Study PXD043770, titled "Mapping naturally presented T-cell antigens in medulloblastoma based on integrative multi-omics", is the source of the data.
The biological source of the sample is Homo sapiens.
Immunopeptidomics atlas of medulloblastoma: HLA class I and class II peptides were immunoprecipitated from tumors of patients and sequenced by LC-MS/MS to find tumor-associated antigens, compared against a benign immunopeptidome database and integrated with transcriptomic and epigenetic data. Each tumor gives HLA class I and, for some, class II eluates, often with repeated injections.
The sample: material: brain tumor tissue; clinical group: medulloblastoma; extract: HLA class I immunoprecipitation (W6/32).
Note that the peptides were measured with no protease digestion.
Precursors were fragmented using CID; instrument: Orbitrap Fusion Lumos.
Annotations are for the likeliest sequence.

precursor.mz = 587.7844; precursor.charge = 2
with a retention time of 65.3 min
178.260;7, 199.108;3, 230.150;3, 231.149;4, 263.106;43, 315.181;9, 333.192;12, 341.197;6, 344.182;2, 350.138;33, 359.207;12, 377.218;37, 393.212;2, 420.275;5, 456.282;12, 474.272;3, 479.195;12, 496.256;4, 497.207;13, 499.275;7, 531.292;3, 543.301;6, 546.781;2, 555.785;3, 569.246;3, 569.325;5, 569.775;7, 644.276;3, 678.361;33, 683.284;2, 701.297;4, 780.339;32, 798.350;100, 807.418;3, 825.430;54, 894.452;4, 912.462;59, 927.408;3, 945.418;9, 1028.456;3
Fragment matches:
y2 +PM[Oxidation] 263.106
y3 +S 350.138
y4 +F 497.207
y5 +F 644.276
y6 +G 701.297
y7 +P 798.350
y8 +F 945.418
b2 +KT 230.150
b3 +F 377.218
b4 +P 474.272
b5 +G 531.292
b6 +F 678.361
b7 +F 825.430
b8 +S 912.462
y2-64 199.108
y4-18 479.195
y6-18 683.284
y7-18 780.339
y8-18 927.408
y9-18 1028.456
b3-18 359.207
b7-18 807.418
b8-18 894.452
b9-18^2 496.256
prec-64^2 555.785
Best candidate: KTFPGFFSPM[Oxidation] (99%)
Mods: oxidation on M10
Molecular formula: C57H79N11O14S
Precursor mass error: +1.2 ppm
Bond coverage: 7 of 9
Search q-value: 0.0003
Source protein: Fibrinogen alpha chain (FGA, P02671)
Location: 527-536
Measured neutral mass: 1173.554 Da